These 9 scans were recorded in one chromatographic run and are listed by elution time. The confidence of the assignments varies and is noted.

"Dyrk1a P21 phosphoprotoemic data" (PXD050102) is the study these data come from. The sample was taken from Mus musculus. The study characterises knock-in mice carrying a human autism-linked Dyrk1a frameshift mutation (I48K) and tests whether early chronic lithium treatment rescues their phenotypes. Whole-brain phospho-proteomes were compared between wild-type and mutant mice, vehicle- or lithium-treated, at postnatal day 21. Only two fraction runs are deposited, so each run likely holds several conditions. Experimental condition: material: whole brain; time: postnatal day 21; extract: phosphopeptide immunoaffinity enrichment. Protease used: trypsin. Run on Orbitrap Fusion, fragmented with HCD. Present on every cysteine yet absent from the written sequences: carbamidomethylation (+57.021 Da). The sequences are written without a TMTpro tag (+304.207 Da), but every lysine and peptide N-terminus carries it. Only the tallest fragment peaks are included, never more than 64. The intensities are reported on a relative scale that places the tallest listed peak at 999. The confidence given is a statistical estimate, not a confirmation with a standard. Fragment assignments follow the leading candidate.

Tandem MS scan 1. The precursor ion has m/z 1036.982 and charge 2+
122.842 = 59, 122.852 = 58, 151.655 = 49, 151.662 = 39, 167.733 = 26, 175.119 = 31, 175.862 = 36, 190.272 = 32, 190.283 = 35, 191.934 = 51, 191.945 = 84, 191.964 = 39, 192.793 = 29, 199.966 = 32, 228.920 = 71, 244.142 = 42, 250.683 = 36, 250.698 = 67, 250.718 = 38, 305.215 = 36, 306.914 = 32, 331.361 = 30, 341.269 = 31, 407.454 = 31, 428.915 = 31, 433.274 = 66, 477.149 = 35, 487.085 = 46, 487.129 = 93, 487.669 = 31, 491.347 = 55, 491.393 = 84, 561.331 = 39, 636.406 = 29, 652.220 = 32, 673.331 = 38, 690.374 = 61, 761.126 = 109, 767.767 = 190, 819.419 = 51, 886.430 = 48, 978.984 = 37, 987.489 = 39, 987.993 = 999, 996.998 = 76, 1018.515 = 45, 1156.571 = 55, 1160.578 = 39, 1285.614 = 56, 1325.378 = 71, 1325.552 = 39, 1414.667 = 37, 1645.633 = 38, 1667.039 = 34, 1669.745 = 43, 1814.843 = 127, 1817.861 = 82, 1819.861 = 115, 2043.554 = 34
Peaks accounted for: y1+ +R = 175.119 | b1+ +Q = 433.274 | b2+ +Q = 561.331 | b3+ +E = 690.374 | b4+ +E = 819.419 | b6+ +AQ = 1018.515 | b8+ +AA = 1160.578 | y2-H3PO4+ = 244.142 | y7-H3PO4+ = 673.331 | y10-H3PO4+ = 886.430 | y13-H3PO4+ = 1156.571 | y15-H3PO4+ = 1414.667 | precursor-H3PO4++ = 987.993 | whole tag = 305.215
Call: QQEEAQAAAAAASAES[Phospho]R, 90%; QQEEAQAAAAAAS[Phospho]AESR, 10%
Too few site-determining ions to place the modification firmly.
Mods: phosphorylation on S16
Molecular formula: C74[13C]7H135N24[15N]2O35P
Cleavages seen: 7 of 16
Taxon: Mus musculus
Observed mass: 2071.949 Da
Order taken from the database: A5-Q6, A9-S16

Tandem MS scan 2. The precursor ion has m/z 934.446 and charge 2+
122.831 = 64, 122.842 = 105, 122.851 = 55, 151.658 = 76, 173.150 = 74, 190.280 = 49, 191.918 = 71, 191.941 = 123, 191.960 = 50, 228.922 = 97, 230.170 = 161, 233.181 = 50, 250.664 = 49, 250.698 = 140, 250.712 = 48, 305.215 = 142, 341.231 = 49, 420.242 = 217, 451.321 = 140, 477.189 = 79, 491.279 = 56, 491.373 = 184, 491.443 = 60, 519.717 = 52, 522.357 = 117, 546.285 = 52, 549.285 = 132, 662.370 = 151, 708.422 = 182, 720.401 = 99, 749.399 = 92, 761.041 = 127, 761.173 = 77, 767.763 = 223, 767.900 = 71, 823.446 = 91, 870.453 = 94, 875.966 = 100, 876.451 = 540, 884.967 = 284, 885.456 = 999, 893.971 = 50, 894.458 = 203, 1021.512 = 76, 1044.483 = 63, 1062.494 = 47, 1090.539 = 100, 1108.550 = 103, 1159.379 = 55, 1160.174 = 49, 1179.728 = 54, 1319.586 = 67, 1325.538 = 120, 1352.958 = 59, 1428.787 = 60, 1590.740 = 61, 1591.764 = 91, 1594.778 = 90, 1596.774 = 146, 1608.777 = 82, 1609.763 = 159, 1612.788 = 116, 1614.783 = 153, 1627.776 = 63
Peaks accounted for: y1+ +K = 451.321 | y2+ +A = 522.357 | y4+ +GE = 708.422 | y5+ +D = 823.446 | b1+ +D = 420.242 | b2+ +E = 549.285 | b3+ +L = 662.370 | b4+ +S = 749.399 | y7-H3PO4+ = 1021.512 | y8-H3PO4+ = 1108.550 | b7-H3PO4+ = 1062.494 | precursor-H3PO4++ = 885.456 | whole tag = 305.215
Call: DELSS[Phospho]EDGEAK, 98%
Mods: phosphorylation on S5
Molecular formula: C62[13C]14H125N14[15N]4O33P
Cleavages seen: 8 of 10
Taxon: Mus musculus
Observed mass: 1866.877 Da
Order taken from the database: S5-E6, G8-E9

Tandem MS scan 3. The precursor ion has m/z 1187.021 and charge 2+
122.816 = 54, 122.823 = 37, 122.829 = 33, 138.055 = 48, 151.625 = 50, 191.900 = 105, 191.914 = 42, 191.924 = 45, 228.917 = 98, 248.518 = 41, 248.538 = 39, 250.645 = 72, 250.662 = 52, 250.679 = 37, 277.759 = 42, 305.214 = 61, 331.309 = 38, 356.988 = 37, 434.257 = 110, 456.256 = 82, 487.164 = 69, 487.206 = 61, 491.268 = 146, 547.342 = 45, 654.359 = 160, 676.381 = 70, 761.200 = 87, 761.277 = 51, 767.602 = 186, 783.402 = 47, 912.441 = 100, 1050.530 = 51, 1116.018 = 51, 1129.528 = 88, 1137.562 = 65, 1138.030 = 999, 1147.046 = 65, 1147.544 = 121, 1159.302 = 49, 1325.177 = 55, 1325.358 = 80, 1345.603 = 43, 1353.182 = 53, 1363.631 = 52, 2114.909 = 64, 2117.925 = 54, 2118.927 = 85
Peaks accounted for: y4+ = 456.256 | y6+ +PT = 654.359 | y7+ +E = 783.402 | y8+ +E = 912.441 | b1+ +E = 434.257 | b2+ +L = 547.342 | b3+ +E = 676.381 | b7+ = 1050.530 | b10-H3PO4+ = 1363.631 | precursor-H3PO4++ = 1138.030 | whole tag = 305.214
Call: ELESGTEES[Phospho]DEEPTPSPR, 85%
Mods: phosphorylation on S9
Molecular formula: C88[13C]7H151N22[15N]2O44P
Cleavages seen: 8 of 17
Observed mass: 2372.027 Da
Order taken from the database: S4-E7, E8-D10, P13-T14, P15-R18

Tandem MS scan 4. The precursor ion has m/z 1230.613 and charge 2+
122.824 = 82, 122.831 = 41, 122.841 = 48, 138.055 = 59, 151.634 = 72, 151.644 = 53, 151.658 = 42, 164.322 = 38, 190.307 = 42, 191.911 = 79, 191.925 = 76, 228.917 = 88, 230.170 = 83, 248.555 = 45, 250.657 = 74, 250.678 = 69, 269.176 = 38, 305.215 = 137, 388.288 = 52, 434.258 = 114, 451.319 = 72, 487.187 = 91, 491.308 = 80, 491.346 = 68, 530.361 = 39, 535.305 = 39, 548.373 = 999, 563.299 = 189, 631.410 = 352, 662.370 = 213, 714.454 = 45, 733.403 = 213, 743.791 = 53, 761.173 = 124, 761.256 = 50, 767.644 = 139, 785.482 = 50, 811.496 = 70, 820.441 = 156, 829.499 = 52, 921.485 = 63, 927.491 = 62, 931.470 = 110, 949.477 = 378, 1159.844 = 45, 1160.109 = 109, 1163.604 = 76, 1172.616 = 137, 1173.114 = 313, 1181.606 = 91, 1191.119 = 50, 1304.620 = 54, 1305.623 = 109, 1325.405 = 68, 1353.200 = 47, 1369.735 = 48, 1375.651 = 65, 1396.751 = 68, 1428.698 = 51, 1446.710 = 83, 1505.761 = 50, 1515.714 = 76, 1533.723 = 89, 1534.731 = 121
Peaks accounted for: y1+ +K = 451.319 | y2+ +P = 548.373 | y5+ +PTT[Phospho] = 927.491 | b1+ +E = 434.258 | b2+ +E = 563.299 | b3+ +V = 662.370 | b4+ +A = 733.403 | b5+ +S = 820.441 | b6+ +E = 949.477 | b9+ +PEE = 1304.620 | b10+ +A = 1375.651 | b11+ +A = 1446.710 | b12+ +S = 1533.723 | y2-H2O+ = 530.361 | y3-H3PO4+ = 631.410 | y5-H3PO4+ = 829.499 | b6-H2O+ = 931.470 | b11-H2O+ = 1428.698 | b12-H2O+ = 1515.714 | a2+ = 535.305 | a6+ = 921.485 | precursor-H3PO4++ = 1181.606 | whole tag = 305.215 | b12+ iso1 = 1534.731
Call: EEVASEPEEAASPTT[Phospho]PK, 98%
Mods: phosphorylation on T15
Molecular formula: C90[13C]14H169N20[15N]4O41P
Cleavages seen: 12 of 16
Taxon: Mus musculus
Observed mass: 2459.211 Da
Order taken from the database: P7-E9, P13-T15

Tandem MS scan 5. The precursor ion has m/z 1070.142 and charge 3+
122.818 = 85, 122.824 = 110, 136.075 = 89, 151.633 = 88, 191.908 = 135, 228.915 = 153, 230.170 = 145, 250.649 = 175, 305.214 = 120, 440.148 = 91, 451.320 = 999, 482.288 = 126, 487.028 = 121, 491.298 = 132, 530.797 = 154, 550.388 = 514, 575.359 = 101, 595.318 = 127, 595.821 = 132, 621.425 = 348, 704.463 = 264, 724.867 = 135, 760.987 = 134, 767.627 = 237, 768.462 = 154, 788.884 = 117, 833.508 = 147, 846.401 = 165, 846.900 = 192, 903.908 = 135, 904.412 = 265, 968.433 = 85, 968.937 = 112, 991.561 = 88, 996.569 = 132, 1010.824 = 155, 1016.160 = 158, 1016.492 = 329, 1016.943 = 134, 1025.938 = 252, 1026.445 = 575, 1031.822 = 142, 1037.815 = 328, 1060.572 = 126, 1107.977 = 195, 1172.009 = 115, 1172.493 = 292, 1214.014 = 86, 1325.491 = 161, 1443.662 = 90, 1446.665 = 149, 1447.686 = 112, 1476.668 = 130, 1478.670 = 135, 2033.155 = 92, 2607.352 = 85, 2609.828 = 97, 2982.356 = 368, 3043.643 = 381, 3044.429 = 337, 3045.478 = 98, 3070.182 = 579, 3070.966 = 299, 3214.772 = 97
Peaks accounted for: y1+ +K = 451.320 | y2+ +V = 550.388 | y3+ +A = 621.425 | y4+ +M[Oxidation] = 768.462 | y6+ +YE = 1060.572 | y14++ = 1025.938 | b2+ +NR = 575.359 | b6+ = 991.561 | y4-CH4SO+ = 704.463 | y5-CH4SO+ = 833.508 | y6-CH4SO+ = 996.569 | b8-H3PO4++ = 595.318 | b11-H3PO4++ = 788.884 | b12-H3PO4++ = 846.401 | b13-H3PO4++ = 903.908 | b14-H3PO4++ = 968.433 | b17-H3PO4++ = 1172.009 | int(YEM[Oxidation]) = 440.148 | immonium Y = 136.075 | whole tag = 305.214 | b8-H3PO4++ iso1 = 595.821 | b12-H3PO4++ iso1 = 846.900 | b13-H3PO4++ iso1 = 904.412 | b14-H3PO4++ iso1 = 968.937 | y14++ iso1 = 1026.445
Call: NRPGYVS[Phospho]EEEEDDEDYEM[Oxidation]AVK, 99%
Mods: phosphorylation on S7 and oxidation on M18
Molecular formula: C120[13C]14H205N28[15N]4O54PS
Cleavages seen: 8 of 20
Taxon: Mus musculus
Observed mass: 3207.404 Da
Order taken from the database: N1-R2, P3-V6, E8-D15, Y16-E17

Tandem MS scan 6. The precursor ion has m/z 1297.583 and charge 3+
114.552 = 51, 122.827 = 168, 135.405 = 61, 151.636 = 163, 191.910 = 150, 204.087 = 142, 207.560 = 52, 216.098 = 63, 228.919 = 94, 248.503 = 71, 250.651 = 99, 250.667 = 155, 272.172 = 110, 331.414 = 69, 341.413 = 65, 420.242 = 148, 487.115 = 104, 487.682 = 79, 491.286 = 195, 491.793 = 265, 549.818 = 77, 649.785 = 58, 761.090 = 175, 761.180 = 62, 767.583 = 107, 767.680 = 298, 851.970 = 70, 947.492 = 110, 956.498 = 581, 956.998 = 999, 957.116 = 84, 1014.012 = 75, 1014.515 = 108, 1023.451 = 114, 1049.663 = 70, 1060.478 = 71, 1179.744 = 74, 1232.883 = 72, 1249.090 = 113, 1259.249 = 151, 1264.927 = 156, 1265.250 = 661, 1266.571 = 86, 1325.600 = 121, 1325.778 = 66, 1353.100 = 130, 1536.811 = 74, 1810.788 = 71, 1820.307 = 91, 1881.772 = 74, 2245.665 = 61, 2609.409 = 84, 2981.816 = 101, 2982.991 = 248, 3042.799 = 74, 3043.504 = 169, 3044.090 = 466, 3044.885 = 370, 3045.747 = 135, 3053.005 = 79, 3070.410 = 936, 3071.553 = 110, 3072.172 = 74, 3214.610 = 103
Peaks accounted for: y2+ +PR = 272.172 | y8++ = 491.793 | y17++ = 956.498 | y18++ +D = 1014.012 | b1+ +D = 420.242 | b7+ = 1023.451 | y17-H2O++ = 947.492 | precursor-H3PO4+++ = 1264.927 | y17++ iso1 = 956.998 | y18++ iso1 = 1014.515
Call: DSSGQEDET[Phospho]QSSNDDPSQSVTSQDAQEIIRPR, 20%; DSSGQEDETQS[Phospho]SNDDPSQSVTSQDAQEIIRPR, 15%; DSSGQEDETQSS[Phospho]NDDPSQSVTSQDAQEIIRPR, 15%
Too few site-determining ions to place the modification firmly.
Observed mass: 3889.727 Da

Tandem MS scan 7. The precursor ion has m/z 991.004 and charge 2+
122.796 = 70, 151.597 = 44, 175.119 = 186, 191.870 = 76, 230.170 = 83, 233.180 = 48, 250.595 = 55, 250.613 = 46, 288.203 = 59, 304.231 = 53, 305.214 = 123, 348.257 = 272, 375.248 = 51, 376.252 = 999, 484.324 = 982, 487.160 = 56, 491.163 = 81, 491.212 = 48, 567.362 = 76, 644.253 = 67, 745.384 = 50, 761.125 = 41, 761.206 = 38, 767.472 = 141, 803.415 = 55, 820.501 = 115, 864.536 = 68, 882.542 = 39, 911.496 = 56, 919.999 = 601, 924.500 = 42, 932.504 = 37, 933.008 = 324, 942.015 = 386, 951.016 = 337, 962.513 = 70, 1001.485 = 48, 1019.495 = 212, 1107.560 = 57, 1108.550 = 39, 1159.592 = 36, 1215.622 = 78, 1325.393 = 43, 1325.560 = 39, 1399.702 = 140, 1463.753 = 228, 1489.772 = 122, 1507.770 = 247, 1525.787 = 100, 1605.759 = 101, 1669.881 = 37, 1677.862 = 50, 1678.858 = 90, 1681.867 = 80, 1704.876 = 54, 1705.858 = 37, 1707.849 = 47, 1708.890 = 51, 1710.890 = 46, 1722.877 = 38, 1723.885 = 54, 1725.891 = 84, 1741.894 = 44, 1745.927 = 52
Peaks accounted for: y1+ +R = 175.119 | y2+ +L = 288.203 | y4+ +PV = 484.324 | y8+ = 962.513 | y15+ = 1605.759 | b1+ +A = 376.252 | b6+ = 803.415 | b8+ +SE = 1019.495 | b10+ +PV = 1215.622 | y5-H3PO4+ = 567.362 | y7-H3PO4+ = 767.472 | y8-H3PO4+ = 864.536 | y15-H3PO4+ = 1507.770 | b8-H2O+ = 1001.485 | b12-H3PO4+ = 1399.702 | b15-H3PO4+ = 1708.890 | a1+ = 348.257 | precursor-H3PO4++ = 942.015 | whole tag = 305.214
Call: APGGSESEPVTT[Phospho]PVLR, 98%
Mods: phosphorylation on T12
Molecular formula: C76[13C]7H139N20[15N]2O31P
Cleavages seen: 7 of 15
Taxon: Mus musculus
Observed mass: 1979.993 Da
Order taken from the database: P2-E6, S7-E8, P9-V10, T11-T12, P13-V14

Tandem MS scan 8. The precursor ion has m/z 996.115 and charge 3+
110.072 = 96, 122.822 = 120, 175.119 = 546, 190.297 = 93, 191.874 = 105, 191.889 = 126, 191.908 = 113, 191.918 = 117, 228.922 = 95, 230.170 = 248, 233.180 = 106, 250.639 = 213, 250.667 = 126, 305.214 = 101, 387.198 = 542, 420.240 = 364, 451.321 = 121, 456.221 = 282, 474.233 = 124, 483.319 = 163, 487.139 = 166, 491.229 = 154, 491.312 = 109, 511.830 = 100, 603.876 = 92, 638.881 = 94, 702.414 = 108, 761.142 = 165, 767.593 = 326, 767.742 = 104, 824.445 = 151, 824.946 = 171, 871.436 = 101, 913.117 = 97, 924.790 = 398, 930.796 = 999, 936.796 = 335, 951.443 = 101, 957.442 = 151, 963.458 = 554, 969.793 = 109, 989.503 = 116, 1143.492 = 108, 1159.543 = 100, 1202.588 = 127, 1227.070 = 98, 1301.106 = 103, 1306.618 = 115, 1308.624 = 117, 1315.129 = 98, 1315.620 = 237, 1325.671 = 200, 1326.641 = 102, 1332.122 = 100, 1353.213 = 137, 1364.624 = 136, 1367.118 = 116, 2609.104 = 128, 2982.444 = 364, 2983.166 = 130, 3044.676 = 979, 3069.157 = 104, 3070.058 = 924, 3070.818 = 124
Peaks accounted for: y1+ +R = 175.119 | y3+ +PD = 387.198 | b1+ +D = 420.240 | b3++ +LK = 483.319 | b4++ +G = 511.830 | b6++ +PS = 603.876 | b16++ = 1159.543 | y4-H3PO4+ = 456.221 | y11-H3PO4+ = 1143.492 | b8-H3PO4++ = 702.414 | b10-H3PO4++ = 824.445 | b14-H3PO4++ = 989.503 | precursor-H3PO4+++ = 963.458 | whole tag = 305.214 | b10-H3PO4++ iso1 = 824.946
Call: DLKGPSS[Phospho]QEDESGGLEDS[Phospho]PDR, 75%; DLKGPS[Phospho]SQEDESGGLEDS[Phospho]PDR, 15%; DLKGPSS[Phospho]QEDES[Phospho]GGLEDSPDR, 5%
Too few site-determining ions to place the modification firmly.
Taxon: Mus musculus
Observed mass: 2985.323 Da

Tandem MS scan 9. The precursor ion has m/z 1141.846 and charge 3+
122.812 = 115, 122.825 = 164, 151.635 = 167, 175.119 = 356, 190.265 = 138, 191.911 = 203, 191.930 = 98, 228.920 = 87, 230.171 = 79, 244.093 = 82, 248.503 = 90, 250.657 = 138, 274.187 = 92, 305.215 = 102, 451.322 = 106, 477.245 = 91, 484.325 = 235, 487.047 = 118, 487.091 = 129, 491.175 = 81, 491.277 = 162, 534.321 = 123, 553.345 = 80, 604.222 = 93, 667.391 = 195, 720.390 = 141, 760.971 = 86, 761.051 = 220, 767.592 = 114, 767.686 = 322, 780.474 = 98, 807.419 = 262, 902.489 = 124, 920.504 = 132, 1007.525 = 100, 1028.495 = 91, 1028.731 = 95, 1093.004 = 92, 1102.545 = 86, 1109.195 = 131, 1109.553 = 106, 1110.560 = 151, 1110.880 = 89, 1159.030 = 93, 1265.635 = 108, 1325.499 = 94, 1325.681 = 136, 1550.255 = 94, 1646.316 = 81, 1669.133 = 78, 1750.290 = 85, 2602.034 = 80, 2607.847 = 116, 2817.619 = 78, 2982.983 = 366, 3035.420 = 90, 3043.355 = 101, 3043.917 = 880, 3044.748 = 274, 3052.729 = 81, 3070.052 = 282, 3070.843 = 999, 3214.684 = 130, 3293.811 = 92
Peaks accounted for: y1+ +R = 175.119 | y2+ +V = 274.187 | y4+ +PL = 484.325 | b2+ +TQ = 534.321 | b4+ +GE = 720.390 | b5+ +S = 807.419 | b6+ +I = 920.504 | b7+ +S = 1007.525 | y5-H3PO4+ = 553.345 | y6-H3PO4+ = 667.391 | y7-H3PO4+ = 780.474 | b6-H2O+ = 902.489 | precursor-H3PO4+++ = 1109.195 | whole tag = 305.215
Call: TQGESISEQGSTDNESCTNSELNS[Phospho]PLVR, 90%
Mods: phosphorylation on S24
Molecular formula: C127[13C]7H221N38[15N]2O60PS
Cleavages seen: 8 of 27
Taxon: Mus musculus
Observed mass: 3422.516 Da
Order taken from the database: T1-Q2, G3-E4, E8-S24, P25-L26